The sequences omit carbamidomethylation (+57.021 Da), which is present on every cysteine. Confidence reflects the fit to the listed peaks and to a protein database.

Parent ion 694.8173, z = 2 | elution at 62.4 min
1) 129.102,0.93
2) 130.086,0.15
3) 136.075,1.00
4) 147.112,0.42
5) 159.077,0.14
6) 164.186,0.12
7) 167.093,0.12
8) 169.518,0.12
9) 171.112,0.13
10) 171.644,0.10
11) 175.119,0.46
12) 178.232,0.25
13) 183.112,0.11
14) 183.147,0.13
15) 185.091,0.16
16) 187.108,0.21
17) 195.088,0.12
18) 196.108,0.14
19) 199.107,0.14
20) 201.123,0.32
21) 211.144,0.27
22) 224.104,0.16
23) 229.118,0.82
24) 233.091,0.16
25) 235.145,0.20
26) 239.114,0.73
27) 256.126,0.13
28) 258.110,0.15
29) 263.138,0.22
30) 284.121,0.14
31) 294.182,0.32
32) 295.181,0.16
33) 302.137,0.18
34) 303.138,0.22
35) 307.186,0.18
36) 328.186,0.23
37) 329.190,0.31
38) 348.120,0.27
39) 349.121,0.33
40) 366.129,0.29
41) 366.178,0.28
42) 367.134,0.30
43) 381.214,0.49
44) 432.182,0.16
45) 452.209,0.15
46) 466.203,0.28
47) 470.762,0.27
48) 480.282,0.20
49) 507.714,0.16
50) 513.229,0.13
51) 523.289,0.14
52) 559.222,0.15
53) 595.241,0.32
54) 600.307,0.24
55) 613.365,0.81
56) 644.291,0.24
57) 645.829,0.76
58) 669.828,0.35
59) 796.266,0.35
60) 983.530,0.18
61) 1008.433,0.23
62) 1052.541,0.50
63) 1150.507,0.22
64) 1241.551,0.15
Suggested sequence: THS[+79.9663]DQFLVSFK
Confidence: 0.99
Cleavages seen: 8 of 10
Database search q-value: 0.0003
Protein match: ATP synthase F(1) complex subunit gamma, mitochondrial (Atp5f1c, Q91VR2)
Position in protein: 144-154
Protein's organism: Mus musculus
Measured neutral mass: 1387.620 Da
What each peak is: [(129.102, "y1-H2O+"), (130.086, "y1-NH3+"), (147.112, "y1+"), (239.114, "b2+"), (294.182, "y2+"), (381.214, "y3+"), (480.282, "y4+"), (644.291, "y10++"), (645.829, "prec-H3PO4++"), (796.266, "b6+"), (983.530, "y8+"), (1008.433, "b8+"), (1052.541, "y9-H3PO4+"), (1150.507, "y9+")]

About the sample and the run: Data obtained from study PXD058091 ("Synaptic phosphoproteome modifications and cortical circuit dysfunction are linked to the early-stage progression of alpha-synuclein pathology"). This one is from Mus musculus. Conditions of this sample: strain: C57; material: sensorimotor cortex homogenate; treatment: alpha-synuclein preformed fibrils; time: 3 months post-injection; extract: phosphopeptide enrichment (PolyMAC). Protein cleavage by trypsin. Instrument = Orbitrap Fusion Lumos; fragmentation = HCD.